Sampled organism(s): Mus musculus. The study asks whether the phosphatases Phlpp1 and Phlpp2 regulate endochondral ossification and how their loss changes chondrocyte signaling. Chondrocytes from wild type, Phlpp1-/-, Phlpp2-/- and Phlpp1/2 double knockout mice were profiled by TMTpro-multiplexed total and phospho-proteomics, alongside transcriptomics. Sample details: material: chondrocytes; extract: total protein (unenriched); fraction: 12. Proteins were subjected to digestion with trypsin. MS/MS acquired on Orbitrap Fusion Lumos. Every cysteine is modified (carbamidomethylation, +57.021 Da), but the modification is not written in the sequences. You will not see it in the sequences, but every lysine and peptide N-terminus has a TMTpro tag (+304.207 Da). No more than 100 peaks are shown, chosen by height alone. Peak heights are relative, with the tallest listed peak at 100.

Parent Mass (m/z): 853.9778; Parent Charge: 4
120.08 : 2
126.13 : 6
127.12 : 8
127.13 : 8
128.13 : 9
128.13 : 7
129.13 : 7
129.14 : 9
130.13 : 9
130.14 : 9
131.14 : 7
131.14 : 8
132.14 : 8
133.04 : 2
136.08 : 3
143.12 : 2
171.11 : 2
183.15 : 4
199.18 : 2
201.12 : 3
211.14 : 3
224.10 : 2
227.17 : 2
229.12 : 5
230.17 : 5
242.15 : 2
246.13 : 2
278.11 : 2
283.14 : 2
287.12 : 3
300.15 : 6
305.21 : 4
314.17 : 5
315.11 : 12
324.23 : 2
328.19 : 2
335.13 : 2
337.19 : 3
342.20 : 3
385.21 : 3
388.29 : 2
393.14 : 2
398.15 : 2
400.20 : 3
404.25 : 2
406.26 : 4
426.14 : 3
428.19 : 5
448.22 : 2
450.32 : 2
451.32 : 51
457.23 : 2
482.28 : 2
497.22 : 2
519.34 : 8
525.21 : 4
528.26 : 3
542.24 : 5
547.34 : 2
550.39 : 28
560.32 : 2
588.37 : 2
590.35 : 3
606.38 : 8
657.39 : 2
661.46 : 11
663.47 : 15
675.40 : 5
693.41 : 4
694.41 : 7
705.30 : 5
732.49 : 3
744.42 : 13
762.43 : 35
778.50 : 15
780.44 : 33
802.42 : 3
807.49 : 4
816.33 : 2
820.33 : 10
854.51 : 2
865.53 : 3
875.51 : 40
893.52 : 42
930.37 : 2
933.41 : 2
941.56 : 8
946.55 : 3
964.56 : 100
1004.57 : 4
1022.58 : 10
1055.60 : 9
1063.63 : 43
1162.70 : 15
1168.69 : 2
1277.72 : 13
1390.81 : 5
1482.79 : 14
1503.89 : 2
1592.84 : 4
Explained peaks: reporter ion at 126.13 | reporter ion at 127.12 | reporter ion at 127.13 | reporter ion at 128.13 | reporter ion at 128.13 | reporter ion at 129.13 | reporter ion at 129.14 | reporter ion at 130.13 | reporter ion at 130.14 | reporter ion at 131.14 | reporter ion at 131.14 | reporter ion at 132.14 | immonium C(cam) at 133.04 | immonium Y at 136.08 | int(AV-CO) at 143.12 | int(AV) at 171.11 | int(LI-CO) at 199.18 | int(IS) at 201.12 | int(LI) at 227.17 | int(DL) at 229.12 | int(IQ) at 242.15 | int(NY) at 278.11 | int(QPG) at 283.14 | int(IDA) at 300.15 | intact tag at 305.21 | int(VVD) at 314.17 | int(PGC) at 315.11 | int(VDL) at 328.19 | int(DLI) at 342.20 | int(AVVD) at 385.21 | int(NYD) at 393.14 | b1 at 406.26 | int(PGCI) at 428.19 | y1 at 451.32 | int(DLID) at 457.23 | b2 at 519.34 | int(PGCIN) at 542.24 | y2 at 550.39 | b3-H2O at 588.37 | b3 at 606.38 | y3 at 663.47 | b4-H2O at 675.40 | b4 at 693.41 | int(PGCINY) at 705.30 | b5-H2O at 762.43 | y4 at 778.50 | b5 at 780.44 | a6 at 865.53 | b6-H2O at 875.51 | b6 at 893.52 | y5 at 941.56 | b7-H2O at 946.55 | b7 at 964.56 | y6 at 1055.60 | b8 at 1063.63 | b9 at 1162.70 | y7 at 1168.69 | b10 at 1277.72 | b11 at 1390.81 | y10 at 1482.79 | b12 at 1503.89 | y11-H2O at 1592.84
Top candidate: TISSSLAVVDLIDAIQPGCINYDLVK (99%)
Modifications: only the fixed ones; Precursor error: +0.0 ppm; Matched intensity: 83%; Backbone bonds with an ion: 20 of 25; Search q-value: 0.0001; From protein: Plastin-3 (Pls3, Q99K51); Organism: Mus musculus; Observed mass: 3411.882 Da
Another precursor seems to contribute: EIFLSQPILLELEAPLK [z=3] - b2 at 547.34 | y3 at 661.46 | b3 at 694.41 | y4 at 732.49 | b4 at 807.49 | b6 at 1022.58